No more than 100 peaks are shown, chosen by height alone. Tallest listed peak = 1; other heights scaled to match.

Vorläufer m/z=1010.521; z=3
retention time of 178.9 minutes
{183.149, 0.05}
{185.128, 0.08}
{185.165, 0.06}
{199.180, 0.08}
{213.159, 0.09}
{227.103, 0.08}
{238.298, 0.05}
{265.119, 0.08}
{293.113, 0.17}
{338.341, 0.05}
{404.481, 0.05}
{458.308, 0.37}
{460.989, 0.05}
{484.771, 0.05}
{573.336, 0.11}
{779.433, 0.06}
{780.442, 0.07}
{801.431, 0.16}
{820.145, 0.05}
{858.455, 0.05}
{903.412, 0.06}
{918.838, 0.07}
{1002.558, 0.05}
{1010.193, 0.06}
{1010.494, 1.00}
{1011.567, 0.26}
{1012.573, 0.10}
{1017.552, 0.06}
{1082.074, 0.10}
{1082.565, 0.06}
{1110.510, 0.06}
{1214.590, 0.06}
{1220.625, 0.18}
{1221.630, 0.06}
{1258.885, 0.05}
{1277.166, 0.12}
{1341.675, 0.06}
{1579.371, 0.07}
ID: AIYELNYELNNRPEWLPIPMN[Deamidated]GILR (0.90)
Chemical formula: C139H213N35O39S | Explained intensity: 35% | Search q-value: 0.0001 | From protein: Maltokinase (treS, Q8KAR7) | Position in protein: 1080-1104 | Species: Chlorobaculum tepidum | Order not shown by the fragments: A1-I2, Y3-E4, N6-Y7, L9-I18, P19-M20, G22-R25
Peak identities: 458.31 y4; 573.34 y5; 801.43 y7; 1017.55 y17^2; 1082.07 y18^2; 1220.63 y20^2; 1277.17 y21^2; 185.13 b2; 227.10 int. PE; 265.12 int. YE-CO; 293.11 int. YE

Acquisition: Species sampled: Chlorobaculum tepidum TLS. Lysis in S-TRAP buffer, TCEP/IAA, S-TRAP digestion, C18 desalting; nanoLC (C18, 45 min gradient for globules, 180 min for cells) on Orbitrap Fusion Lumos, DDA, HCD. Sample details: material: whole cell lysate; time: 20 hours post incubation. Enzyme: trypsin. Fragmentation method: HCD.